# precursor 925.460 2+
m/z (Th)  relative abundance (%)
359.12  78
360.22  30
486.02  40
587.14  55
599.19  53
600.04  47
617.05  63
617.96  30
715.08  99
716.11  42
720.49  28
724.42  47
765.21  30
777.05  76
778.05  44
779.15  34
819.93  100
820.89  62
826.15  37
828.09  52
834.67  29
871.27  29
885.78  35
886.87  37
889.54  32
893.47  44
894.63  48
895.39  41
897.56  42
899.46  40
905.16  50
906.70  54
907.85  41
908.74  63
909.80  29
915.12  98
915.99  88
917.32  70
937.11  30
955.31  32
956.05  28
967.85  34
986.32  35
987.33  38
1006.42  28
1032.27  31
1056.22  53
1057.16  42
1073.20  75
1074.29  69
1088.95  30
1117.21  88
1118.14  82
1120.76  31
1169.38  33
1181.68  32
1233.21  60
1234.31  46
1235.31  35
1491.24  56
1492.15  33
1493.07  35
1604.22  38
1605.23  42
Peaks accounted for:
y6	715.08
y8	915.12
y3	359.12
b6	777.05
y10	1073.20
b5	617.05
y11	1233.21
b13	1491.24
y5	587.14
y7	828.09
y13^2	724.42
y11+i	1234.31
b6+i	778.05
y6+i	716.11
y9	986.32
b13+i	1492.15
b5+i	617.96
Call: (-17.03)-QQYTLC(+57.02)SASLQDIIAR
Confidence: 0.99
Next best: nothing close
Modified residues: cyclisation to pyroglutamate on the N-terminus and carbamidomethylation on C6; Molecular formula: C79H128N22O27S; Monoisotopic mass: 1848.9040 Da; Share of listed intensity explained: 32%; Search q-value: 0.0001; Measured neutral mass: 1848.905 Da; Residues whose order the peaks leave open: Q1-Y3, T4-L5, D12-I13, I14-R16

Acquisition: enzyme=trypsin. MS/MS fragmentation: CID. Low-resolution MS/MS; allow 0.5 m/z on fragment masses.